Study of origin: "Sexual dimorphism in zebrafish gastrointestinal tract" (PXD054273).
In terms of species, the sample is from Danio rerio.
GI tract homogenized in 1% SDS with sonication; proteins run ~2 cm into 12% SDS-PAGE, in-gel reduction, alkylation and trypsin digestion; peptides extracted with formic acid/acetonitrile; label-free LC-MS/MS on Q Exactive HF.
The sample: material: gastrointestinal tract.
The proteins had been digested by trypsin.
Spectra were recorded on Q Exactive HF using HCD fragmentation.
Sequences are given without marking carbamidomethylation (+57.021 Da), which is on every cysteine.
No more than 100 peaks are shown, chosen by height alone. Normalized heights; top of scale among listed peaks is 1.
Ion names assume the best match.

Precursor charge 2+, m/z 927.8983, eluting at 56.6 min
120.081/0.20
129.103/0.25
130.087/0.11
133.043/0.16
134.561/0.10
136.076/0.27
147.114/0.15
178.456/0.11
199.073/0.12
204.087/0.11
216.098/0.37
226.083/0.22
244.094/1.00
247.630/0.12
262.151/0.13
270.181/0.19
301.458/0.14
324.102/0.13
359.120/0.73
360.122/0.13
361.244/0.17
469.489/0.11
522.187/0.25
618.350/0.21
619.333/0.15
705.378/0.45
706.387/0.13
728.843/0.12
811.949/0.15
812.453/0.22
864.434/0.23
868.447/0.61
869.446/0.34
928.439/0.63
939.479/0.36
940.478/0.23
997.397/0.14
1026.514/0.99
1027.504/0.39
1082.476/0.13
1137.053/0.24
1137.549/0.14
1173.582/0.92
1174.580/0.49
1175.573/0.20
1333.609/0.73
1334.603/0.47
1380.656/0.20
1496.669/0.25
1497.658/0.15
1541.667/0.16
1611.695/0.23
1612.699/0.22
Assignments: [(120.081, "immonium F"), (129.103, "y1-H2O"), (130.087, "y1-NH3"), (133.043, "immonium C(cam)"), (136.076, "immonium Y"), (147.114, "y1"), (216.098, "a2"), (226.083, "b2-H2O"), (244.094, "b2"), (324.102, "internal YC"), (359.120, "b3"), (360.122, "b3 iso1"), (361.244, "y3"), (522.187, "b4"), (618.350, "y6"), (705.378, "y7"), (706.387, "y7 iso1"), (868.447, "y8"), (869.446, "y8 iso1"), (939.479, "y9"), (940.478, "y9 iso1"), (1026.514, "y10"), (1173.582, "y11"), (1174.580, "y11 iso1"), (1175.573, "y11 iso2"), (1333.609, "y12"), (1334.603, "y12 iso1"), (1496.669, "y13"), (1611.695, "y14"), (1612.699, "y14 iso1")]
Possible identities:
  NEDYCFSAYSGAETLK | firm
Molecular formula: C80H115N19O30S
Calculated monoisotopic mass: 1853.7778 Da
Explained intensity: 72%
Bond coverage: 11 of 15
Source protein: Uncharacterized protein LOC566752 precursor (si:dkey-102g19.3, A0AB13A3T4)
Protein positions: 130-145
Neutral mass: 1853.782 Da